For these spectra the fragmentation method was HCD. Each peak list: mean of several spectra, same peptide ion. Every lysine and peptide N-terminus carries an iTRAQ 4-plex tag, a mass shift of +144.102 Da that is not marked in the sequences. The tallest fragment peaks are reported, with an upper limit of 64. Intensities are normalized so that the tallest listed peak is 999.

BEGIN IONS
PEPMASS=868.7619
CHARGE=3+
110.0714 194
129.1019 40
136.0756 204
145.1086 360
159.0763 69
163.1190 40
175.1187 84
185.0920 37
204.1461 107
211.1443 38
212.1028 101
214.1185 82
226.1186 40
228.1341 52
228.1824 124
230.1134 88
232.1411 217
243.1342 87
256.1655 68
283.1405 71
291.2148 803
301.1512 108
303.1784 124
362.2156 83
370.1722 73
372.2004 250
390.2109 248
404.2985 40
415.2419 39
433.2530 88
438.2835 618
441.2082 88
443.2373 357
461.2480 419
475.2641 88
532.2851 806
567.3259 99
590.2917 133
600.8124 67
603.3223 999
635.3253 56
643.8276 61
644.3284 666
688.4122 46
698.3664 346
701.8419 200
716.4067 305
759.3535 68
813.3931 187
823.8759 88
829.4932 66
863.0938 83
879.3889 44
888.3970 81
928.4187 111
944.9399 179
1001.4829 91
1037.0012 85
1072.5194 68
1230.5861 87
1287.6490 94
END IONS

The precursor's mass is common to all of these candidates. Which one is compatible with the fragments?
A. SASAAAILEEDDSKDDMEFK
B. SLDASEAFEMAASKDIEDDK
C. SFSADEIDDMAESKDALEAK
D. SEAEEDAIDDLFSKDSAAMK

A
Series b and y, matched ions: 25 for A, 2 for B, 2 for C and 2 for D.

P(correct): 99%
Peak identities: 291.2148 is y1 +K, 438.2835 is y2 +F, 567.3259 is y3 +E, 698.3664 is y4 +M, 813.3931 is y5 +D, 928.4187 is y6 +D, 600.8124 is y7(2+) +K, 1287.6490 is y8 +S, 644.3284 is y8(2+), 701.8419 is y9(2+) +D, 759.3535 is y10(2+) +D, 823.8759 is y11(2+) +E, 888.3970 is y12(2+) +E, 944.9399 is y13(2+) +L, 1001.4829 is y14(2+) +I, 1037.0012 is y15(2+) +A, 1072.5194 is y16(2+) +A, 232.1411 is b1 +S, 303.1784 is b2 +A, 390.2109 is b3 +S, 461.2480 is b4 +A, 532.2851 is b5 +A, 603.3223 is b6 +A, 716.4067 is b7 +I, 829.4932 is b8 +L, 635.3253 is y8-H2O(2+), 879.3889 is y12-H2O(2+), 372.2004 is b3-H2O, 443.2373 is b4-H2O, 204.1461 is a1, 362.2156 is a3, 433.2530 is a4, 688.4122 is a7, 863.0938 is precursor-NH3(3+), 159.0763 is int AS, 212.1028 is int ASA-H2O, 214.1185 is int AAA, 230.1134 is int ASA, 243.1342 is int LE, 256.1655 is int AAI, 301.1512 is int ASAA, 475.2641 is int DSK, 590.2917 is int DDSK, 145.1086 is cleaved tag